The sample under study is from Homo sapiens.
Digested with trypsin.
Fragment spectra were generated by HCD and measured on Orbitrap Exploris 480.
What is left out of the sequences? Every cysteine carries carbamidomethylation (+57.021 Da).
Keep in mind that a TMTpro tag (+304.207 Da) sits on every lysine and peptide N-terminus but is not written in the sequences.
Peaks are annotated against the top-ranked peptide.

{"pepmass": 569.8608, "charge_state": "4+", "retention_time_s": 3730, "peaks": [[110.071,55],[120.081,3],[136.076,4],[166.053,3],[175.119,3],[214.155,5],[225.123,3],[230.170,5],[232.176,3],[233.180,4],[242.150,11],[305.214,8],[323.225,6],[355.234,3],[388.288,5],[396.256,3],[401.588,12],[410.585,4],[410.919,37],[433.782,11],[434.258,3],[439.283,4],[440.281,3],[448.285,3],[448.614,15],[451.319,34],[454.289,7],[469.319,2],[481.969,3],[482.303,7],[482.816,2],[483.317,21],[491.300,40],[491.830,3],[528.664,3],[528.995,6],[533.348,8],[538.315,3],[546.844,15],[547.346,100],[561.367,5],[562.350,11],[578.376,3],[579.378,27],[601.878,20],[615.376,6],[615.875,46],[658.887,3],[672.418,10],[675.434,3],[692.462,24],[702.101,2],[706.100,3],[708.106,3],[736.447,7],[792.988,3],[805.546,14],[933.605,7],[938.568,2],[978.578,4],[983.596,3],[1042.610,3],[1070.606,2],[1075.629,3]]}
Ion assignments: 451.319 is y1 +K, 579.378 is y2 +Q, 692.462 is y3 +L, 805.546 is y4 +L, 933.605 is y5 +Q, 434.258 is b1 +E, 433.782 is b2(2+) +K, 483.317 is b3(2+) +V, 547.346 is b4(2+) +Q, 615.875 is b5(2+) +H, 410.919 is b5(3+), 672.418 is b6(2+) +I, 448.614 is b6(3+), 736.447 is b7(2+) +Q, 491.300 is b7(3+), 792.988 is b8(2+) +L, 528.995 is b8(3+), 561.367 is y2-H2O, 562.350 is y2-NH3, 675.434 is y3-NH3, 214.155 is int. IQ-CO, 242.150 is int. IQ, 355.234 is int. IQL, 110.071 is Imm-H, 305.214 is cleaved tag
Likeliest peptide: EKVQHIQLLQK
P(correct): 0.99
Molecular formula: C85[13C]21H181N21[15N]6O26 | Theoretical neutral mass: 2275.4198 Da | Precursor mass error: -2.5 ppm | Bond coverage: 10 of 10 | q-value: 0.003 | Peptide ends: one end was not made by the enzyme